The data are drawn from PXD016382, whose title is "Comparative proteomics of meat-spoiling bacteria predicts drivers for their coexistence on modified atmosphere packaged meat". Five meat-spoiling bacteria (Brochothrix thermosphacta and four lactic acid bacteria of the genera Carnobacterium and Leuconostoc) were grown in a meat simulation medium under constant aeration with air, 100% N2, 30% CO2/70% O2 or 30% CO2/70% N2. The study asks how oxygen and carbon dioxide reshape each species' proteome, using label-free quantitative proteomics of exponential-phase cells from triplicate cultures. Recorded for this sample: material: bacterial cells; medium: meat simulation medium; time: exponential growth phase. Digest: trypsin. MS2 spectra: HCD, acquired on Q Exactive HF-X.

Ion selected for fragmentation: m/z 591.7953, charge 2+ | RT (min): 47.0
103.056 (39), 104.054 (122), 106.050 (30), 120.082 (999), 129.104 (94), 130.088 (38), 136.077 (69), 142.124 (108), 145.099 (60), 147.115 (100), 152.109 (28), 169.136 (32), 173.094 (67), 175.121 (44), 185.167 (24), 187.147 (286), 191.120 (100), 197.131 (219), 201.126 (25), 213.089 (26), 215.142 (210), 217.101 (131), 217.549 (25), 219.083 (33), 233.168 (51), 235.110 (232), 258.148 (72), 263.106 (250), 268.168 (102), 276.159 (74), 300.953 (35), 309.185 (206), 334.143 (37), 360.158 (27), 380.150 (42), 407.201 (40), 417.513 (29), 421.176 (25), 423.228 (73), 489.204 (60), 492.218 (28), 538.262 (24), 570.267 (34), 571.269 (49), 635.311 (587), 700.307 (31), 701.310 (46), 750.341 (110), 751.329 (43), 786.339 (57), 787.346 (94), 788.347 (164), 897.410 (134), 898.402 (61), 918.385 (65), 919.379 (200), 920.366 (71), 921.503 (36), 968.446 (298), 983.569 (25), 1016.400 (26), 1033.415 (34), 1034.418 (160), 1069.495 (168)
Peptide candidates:
1. ITAFDPDFEK [99%]
Modified residues: none
Molecular formula: C55H79N11O18
Calculated mass: 1181.5605 Da
Mass error: +13.2 ppm
Matched intensity: 64%
Bonds covered: 9 of 9
Precursor neutral mass: 1181.576 Da
Residues whose order the peaks leave open: none
Fragment assignments:
mz,ion
147.115,y(1) +K
276.159,y(2) +E
423.228,y(3) +F
538.262,y(4) +D
635.311,y(5) +P
750.341,y(6) +D
897.410,y(7) +F
968.446,y(8) +A
1069.495,y(9) +T
215.142,b(2) +IT
129.104,y(1)-H2O
130.088,y(1)-NH3
258.148,y(2)-H2O
197.131,b(2)-H2O
268.168,b(3)-H2O
187.147,a(2)
145.099,internal TA-CO
173.094,internal TA
213.089,internal DP
235.110,internal FD-CO
263.106,internal FD
334.143,internal AFD
360.158,internal FDP
489.204,internal PDFE
120.082,imm(F)